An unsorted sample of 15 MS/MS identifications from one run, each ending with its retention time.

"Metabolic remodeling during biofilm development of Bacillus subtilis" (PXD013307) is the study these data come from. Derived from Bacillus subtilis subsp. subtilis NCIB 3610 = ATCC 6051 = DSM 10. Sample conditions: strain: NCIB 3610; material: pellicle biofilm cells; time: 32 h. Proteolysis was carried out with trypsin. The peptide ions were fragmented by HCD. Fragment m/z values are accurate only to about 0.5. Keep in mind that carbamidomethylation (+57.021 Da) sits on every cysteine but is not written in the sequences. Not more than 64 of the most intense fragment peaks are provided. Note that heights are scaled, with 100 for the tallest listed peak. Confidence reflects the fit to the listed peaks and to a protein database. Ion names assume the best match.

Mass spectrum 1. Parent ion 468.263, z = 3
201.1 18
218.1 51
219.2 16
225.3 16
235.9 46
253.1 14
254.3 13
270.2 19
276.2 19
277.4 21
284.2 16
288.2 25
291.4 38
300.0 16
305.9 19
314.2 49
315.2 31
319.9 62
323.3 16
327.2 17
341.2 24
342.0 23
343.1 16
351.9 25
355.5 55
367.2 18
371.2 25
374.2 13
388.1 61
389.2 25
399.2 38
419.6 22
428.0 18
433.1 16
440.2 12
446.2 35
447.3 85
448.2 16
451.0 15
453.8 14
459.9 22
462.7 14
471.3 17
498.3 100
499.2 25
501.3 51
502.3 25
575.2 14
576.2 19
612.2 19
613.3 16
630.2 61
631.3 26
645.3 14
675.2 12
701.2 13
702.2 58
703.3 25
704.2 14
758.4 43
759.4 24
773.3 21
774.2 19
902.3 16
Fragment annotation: y2-NH3 (201.1), y2 (218.1), b2-NH3 (253.1), b2 (270.2), b5++ (323.3), b6++ (351.9), y4 (388.1), b3 (399.2), b4 (498.3), b4 iso1 (499.2), y5 (501.3), y6 (630.2), y6 iso1 (631.3), b5 or y12++ (645.3), y7 (701.2), b6 (702.2), b6 iso1 (703.3), y8 (758.4), y8 iso1 (759.4), b7 (773.3), b8 (902.3)
Call: IREVM[+15.9949]GAELGIAK (confident)
Recorded at 29.4 min

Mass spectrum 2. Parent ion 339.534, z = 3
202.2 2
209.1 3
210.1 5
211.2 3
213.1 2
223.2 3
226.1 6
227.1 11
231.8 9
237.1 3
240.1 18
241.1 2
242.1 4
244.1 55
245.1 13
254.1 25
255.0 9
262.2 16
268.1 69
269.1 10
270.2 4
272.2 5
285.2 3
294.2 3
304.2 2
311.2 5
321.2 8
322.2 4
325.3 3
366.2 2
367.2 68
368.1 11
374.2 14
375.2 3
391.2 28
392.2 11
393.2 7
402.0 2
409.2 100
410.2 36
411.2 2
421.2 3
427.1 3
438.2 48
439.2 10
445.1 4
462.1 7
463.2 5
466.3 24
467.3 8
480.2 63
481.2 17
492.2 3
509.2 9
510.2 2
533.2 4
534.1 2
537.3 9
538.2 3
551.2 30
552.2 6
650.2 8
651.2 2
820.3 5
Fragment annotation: a3 (226.1), y2-H2O (244.1), b3 (254.1), y2 (262.2), b4 (367.2), b4 iso1 (368.1), y3-H2O (391.2), y3 (409.2), y3 iso1 (410.2), b5 (466.3), b5 iso1 (467.3), y4 (480.2), y4 iso1 (481.2), b6 (537.3), b6 iso1 (538.2), y5 (551.2), y5 iso1 (552.2)
Call: VPGLVAAFSR (confident)
Recorded at 36.5 min

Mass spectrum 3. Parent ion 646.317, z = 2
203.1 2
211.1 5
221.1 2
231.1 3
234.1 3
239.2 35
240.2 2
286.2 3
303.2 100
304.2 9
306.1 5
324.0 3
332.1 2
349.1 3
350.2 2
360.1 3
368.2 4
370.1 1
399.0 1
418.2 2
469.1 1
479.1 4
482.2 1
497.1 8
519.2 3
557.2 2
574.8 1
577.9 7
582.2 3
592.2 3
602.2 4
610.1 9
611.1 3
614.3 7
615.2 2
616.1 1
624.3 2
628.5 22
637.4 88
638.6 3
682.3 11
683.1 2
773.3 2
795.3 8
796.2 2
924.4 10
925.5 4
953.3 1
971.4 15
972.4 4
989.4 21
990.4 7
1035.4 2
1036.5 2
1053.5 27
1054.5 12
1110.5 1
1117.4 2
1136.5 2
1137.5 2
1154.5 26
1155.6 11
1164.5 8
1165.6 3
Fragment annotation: a2 (211.1), b2 (239.2), y2-NH3 (286.2), y2 (303.2), b3 (368.2), y3 (418.2), b4-H2O (479.1), b4 (497.1), y4 (519.2), y9++ (577.9), a5 (582.2), b5-H2O (592.2), b5 (610.1), b5 iso1 (611.1), p-H2O++ (637.4), y5 (682.3), y5 iso1 (683.1), b6 (773.3), y6 (795.3), y6 iso1 (796.2), y7 (924.4), y7 iso1 (925.5), b8-H2O (971.4), b8-H2O iso1 (972.4), b8 (989.4), b8 iso1 (990.4), y8 (1053.5), y8 iso1 (1054.5), y9-NH3 (1137.5), y9 (1154.5), y9 iso1 (1155.6)
Call: HTEEIYTDKR (confident)
Recorded at 16.6 min

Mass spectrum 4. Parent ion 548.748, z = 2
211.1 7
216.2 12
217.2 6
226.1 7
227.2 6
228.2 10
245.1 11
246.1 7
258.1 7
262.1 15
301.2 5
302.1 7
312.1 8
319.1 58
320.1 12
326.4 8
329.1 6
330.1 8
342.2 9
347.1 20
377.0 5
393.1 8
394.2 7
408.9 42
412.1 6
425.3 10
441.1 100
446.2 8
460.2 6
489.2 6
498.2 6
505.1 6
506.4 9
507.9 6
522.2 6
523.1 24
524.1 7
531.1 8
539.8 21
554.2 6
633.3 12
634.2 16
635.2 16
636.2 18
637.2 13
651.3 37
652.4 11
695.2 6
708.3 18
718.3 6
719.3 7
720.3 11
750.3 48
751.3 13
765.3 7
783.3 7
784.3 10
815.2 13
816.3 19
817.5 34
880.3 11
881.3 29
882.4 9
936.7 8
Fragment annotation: y2-NH3 (245.1), y2 (262.1), a2 (319.1), b2-H2O (329.1), b2 (347.1), b3 (446.2), y4-H2O (505.1), y4 (523.1), y4 iso1 (524.1), p-H2O++ (539.8), y5-NH3 (634.2), y5 (651.3), y5 iso1 (652.4), y6 (750.3), y6 iso1 (751.3)
Call: CWVQNFDK (confident)
Recorded at 33.7 min

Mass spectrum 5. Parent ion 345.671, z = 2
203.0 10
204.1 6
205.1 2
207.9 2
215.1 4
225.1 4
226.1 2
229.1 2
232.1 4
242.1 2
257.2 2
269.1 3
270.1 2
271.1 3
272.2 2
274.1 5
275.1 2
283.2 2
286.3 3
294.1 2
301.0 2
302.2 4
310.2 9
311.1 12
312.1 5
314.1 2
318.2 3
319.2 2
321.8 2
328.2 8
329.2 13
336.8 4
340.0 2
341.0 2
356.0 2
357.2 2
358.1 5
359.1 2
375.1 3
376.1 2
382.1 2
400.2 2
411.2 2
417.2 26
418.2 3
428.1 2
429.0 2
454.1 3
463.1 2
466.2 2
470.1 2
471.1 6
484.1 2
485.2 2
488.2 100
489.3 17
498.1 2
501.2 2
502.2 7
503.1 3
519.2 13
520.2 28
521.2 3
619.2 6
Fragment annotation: b2 (203.0), y2-NH3 (215.1), y2 (232.1), b3 (274.1), y6++ (310.2), y3-NH3 (329.2), y4 (417.2), y4 iso1 (418.2), y5-NH3 (471.1), y5 (488.2), y5 iso1 (489.3), y6 (619.2)
Call: AMAANGR (probable)
Recorded at 13.8 min

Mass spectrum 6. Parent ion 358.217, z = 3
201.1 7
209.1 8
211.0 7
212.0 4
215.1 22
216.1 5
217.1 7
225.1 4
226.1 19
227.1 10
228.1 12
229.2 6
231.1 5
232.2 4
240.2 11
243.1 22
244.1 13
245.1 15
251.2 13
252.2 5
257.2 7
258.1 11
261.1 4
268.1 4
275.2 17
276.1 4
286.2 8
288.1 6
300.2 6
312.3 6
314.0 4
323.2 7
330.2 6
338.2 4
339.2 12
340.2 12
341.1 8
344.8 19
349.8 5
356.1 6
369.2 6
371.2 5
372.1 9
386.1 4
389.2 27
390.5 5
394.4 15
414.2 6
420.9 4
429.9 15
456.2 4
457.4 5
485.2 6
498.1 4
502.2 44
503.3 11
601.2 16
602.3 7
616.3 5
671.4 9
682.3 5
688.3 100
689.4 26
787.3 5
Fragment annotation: b2 (215.1), a3 or y2-NH3 (258.1), b3-H2O (268.1), y2 (275.2), b6++ or b3 (286.2), y6++ (344.8), y3-NH3 (372.1), y3 (389.2), y7++ (394.4), y8++ (429.9), y4 (502.2), y4 iso1 (503.3), y5 (601.2), y5 iso1 (602.3), y6 (688.3), y6 iso1 (689.4)
Call: DVAVSVLNKK (confident)
Recorded at 27.5 min

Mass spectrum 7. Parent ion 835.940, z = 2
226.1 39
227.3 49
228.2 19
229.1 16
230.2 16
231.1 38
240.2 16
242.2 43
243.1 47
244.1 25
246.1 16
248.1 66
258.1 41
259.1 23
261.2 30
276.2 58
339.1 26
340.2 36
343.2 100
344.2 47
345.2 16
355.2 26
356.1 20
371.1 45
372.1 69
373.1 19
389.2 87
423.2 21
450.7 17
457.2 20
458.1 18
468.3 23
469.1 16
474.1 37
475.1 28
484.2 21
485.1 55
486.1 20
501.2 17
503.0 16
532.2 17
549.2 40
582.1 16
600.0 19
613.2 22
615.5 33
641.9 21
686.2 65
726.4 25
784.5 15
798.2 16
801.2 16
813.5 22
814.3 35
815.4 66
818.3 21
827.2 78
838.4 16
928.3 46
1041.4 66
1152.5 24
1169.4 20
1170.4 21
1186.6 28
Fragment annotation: y2-H2O (243.1), a2 (248.1), b2-H2O (258.1), y2 (261.2), b2 (276.2), y3 or b3 (389.2), b4-H2O (484.2), b4-NH3 (485.1), b4-NH3 iso1 (486.1), y4-NH3 (532.2), y4 (549.2), b5-NH3 (613.2), y10++ or b10++ (641.9), y5 (686.2), b6-NH3 (726.4), y6-NH3 (798.2), y6 (815.4), p-H2O++ (827.2), b7-H2O (838.4), y7 (928.3), y8 (1041.4), y9-NH3 (1152.5)
Call: QFLLQLIEHCQNK (confident)
Recorded at 48.7 min

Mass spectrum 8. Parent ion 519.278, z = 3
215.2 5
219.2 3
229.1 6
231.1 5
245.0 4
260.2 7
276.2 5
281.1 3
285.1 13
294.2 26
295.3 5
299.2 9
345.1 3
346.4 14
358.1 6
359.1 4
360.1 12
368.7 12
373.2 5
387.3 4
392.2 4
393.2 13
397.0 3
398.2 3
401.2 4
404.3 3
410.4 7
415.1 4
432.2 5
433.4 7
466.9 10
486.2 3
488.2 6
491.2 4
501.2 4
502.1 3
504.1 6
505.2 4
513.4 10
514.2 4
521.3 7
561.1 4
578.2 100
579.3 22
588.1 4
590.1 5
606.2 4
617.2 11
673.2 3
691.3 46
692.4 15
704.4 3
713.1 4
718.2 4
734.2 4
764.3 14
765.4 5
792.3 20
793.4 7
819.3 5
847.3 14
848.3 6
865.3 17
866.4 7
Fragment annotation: b2 (260.2), y2 (294.2), y6++ (346.4), b3 (373.2), y3 (393.2), b4 (488.2), p-H2O+++ (513.4), y4 (521.3), y5 (578.2), y5 iso1 (579.3), b5 (617.2), y6 (691.3), y6 iso1 (692.4), b6 (764.3), b6 iso1 (765.4), y7 (792.3), y7 iso1 (793.4), b7-H2O (847.3), b7 (865.3), b7 iso1 (866.4)
Call: MKLDEFTIGQVFK (confident)
Recorded at 50.9 min

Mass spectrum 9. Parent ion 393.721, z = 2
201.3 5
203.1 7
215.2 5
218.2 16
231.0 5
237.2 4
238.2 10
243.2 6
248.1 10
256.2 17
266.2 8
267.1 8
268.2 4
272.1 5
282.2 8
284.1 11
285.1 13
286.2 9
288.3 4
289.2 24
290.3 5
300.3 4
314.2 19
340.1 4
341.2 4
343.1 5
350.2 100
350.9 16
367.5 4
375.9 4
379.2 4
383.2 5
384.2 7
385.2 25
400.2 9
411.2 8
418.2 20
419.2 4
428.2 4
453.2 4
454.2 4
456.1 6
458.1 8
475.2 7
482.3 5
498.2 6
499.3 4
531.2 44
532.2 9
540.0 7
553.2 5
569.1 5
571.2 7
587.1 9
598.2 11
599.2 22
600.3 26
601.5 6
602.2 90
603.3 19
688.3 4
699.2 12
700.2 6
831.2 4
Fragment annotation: y2 (218.2), b3-H2O (238.2), b3 (256.2), y3-NH3 (272.1), y3 (289.2), y7++ (350.2), y4-H2O (400.2), y4 (418.2), y4 iso1 (419.2), b5 (498.2), y5 (531.2), y5 iso1 (532.2), b6 (569.1), y6 (602.2), y6 iso1 (603.3), y7 (699.2), y7 iso1 (700.2)
Call: SPALEAAK (confident)
Recorded at 19.0 min

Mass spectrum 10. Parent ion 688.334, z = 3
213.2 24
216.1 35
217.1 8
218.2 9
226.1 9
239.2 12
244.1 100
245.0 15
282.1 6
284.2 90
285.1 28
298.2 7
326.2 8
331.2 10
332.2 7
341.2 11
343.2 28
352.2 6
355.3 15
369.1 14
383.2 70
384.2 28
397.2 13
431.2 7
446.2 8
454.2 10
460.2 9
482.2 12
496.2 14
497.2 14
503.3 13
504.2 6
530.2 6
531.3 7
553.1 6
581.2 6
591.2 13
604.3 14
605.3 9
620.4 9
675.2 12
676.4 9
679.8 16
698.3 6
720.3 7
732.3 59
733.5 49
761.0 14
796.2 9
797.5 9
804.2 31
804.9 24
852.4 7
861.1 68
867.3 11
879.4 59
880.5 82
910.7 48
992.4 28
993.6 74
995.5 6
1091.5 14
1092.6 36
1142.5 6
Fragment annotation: a2 (216.1), b2-H2O (226.1), b2 (244.1), b3 (343.2), y4 (460.2), y5 (591.2), y10++ (620.4), y6 (720.3), y12++ (732.3), y13++ (761.0), y14++ (804.2), y15++ (861.1), y7 (867.3), y16++ (910.7), y8 (995.5), y9 (1142.5)
Call: GWVLSGSHPFQFEMGIDR (confident)
Recorded at 52.5 min

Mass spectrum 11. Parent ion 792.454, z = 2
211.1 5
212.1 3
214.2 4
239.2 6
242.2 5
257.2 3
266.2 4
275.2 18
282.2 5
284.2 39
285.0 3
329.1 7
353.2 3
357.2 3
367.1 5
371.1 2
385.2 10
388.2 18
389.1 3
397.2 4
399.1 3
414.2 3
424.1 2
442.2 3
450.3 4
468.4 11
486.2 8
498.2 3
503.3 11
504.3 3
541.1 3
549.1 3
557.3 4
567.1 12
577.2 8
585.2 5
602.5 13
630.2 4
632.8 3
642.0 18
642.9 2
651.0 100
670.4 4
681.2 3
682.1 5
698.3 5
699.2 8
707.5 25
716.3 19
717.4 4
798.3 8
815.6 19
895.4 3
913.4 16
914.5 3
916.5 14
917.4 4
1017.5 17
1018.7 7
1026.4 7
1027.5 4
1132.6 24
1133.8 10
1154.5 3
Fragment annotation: y2-H2O (257.2), b3-H2O (266.2), y2 (275.2), b3 (284.2), a4 (353.2), y3 (388.2), y3 iso1 (389.1), a5 (424.1), y4-NH3 (486.2), y4 (503.3), y4 iso1 (504.3), y10++ or b6 (567.1), y5-NH3 (585.2), y5 or y11++ (602.5), y12-H2O++ (642.0), y12++ (651.0), y13++ (707.5), y6 (716.3), y6 iso1 (717.4), y7-NH3 (798.3), y7 (815.6), y8 (916.5), y8 iso1 (917.4), y9 (1017.5), y9 iso1 (1018.7), y10 (1132.6), y10 iso1 (1133.8)
Call: AVLPADTTVNVDIKK (confident)
Recorded at 35.3 min

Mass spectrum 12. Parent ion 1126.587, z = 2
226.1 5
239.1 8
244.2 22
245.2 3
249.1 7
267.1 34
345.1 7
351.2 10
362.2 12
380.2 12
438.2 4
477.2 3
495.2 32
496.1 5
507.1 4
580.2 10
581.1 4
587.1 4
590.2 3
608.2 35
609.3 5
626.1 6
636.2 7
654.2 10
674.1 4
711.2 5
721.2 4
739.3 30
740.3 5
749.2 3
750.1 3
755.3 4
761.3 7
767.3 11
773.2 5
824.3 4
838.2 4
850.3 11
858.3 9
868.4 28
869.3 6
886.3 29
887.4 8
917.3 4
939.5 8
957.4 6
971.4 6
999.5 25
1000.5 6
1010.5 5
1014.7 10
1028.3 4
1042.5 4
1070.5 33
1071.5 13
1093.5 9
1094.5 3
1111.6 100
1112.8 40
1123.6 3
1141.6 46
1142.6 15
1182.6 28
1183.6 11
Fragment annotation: y2-H2O (226.1), a2 (239.1), y2 (244.2), b2-H2O (249.1), b2 (267.1), y3 (345.1), b3-H2O (362.2), b3 (380.2), b4-H2O (477.2), b4 (495.2), b4 iso1 (496.1), a5 (580.2), b5-H2O (590.2), b5 (608.2), b5 iso1 (609.3), b6 (739.3), b6 iso1 (740.3), y7 (761.3), a7 (858.3), b7-H2O (868.4), b7 (886.3), b7 iso1 (887.4), y9 (917.3), a8 (971.4), b8 (999.5), b8 iso1 (1000.5), y10 (1014.7), a9 (1042.5), b9 (1070.5), b9 iso1 (1071.5), y11-H2O (1093.5), y11 (1111.6), y11 iso1 (1112.8), b10-H2O (1123.6), b10 (1141.6), b10 iso1 (1142.6), y12 (1182.6), y12 iso1 (1183.6)
Call: HEIDIMFLAAPPGVSSELTPK (confident)
Recorded at 56.5 min

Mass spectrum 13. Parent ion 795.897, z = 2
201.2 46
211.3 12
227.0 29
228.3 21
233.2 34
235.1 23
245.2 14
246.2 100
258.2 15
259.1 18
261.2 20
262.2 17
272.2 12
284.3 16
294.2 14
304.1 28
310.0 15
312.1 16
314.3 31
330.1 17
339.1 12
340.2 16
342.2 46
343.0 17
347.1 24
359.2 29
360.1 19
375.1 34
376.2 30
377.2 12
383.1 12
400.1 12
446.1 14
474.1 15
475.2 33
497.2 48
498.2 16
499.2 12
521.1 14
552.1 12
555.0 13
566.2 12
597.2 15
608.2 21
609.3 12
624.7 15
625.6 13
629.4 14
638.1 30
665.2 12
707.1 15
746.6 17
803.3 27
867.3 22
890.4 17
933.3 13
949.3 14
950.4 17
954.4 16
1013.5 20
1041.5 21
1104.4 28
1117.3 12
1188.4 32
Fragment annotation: y2 (246.2), y3-NH3 (330.1), b3-H2O (342.2), y3 (347.1), a4 (446.1), b4 (474.1), y12++ (746.6), b7-H2O (803.3), y7 (867.3), b8-H2O (950.4), y8 (954.4)
Call: VPYNYSPM[+15.9949]YITVK (confident)
Recorded at 38.7 min

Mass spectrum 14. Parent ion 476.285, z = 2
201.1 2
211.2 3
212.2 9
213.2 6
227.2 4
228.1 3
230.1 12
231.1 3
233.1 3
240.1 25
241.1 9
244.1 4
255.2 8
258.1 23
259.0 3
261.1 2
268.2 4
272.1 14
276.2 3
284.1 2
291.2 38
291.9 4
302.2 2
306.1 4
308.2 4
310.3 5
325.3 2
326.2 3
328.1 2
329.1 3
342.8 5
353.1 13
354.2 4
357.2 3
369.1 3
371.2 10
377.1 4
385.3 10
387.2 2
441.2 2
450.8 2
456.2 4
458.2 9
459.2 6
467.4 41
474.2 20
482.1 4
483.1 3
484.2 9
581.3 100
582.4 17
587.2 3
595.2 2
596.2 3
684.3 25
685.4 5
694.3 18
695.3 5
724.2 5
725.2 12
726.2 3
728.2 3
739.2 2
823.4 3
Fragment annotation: a2 (230.1), b2-H2O (240.1), b2 (258.1), y2 (272.1), y5++ (291.2), b3-H2O (353.1), b3 (371.2), y3 (385.3), p-H2O++ (467.4), y4 (484.2), y5 (581.3), y5 iso1 (582.4), y6 (694.3), y6 iso1 (695.3), y7 (823.4)
Call: QEIPVIPR (confident)
Recorded at 35.2 min

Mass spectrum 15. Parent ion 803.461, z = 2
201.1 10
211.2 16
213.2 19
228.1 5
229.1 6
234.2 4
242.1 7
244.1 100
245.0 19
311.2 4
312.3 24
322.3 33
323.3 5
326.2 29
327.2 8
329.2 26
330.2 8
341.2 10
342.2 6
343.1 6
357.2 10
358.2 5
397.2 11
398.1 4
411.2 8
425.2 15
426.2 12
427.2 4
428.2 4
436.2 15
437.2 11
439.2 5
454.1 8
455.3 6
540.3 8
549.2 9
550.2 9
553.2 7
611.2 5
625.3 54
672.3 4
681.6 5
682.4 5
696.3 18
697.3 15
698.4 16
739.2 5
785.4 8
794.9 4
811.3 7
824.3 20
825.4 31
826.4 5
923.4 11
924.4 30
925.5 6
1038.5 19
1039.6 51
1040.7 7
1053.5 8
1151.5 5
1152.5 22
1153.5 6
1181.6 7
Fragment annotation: b2 (213.2), b3 (312.3), a4 or y7-H2O++ (397.2), y3 (411.2), b4 (425.2), y4 (540.3), y5 (611.2), b6 (682.4), y6 (698.4), y8 (924.4), y8 iso1 (925.5), y9 (1053.5), y10 (1181.6)
Call: IVVLQELLSAETYK (confident)
Recorded at 59.0 min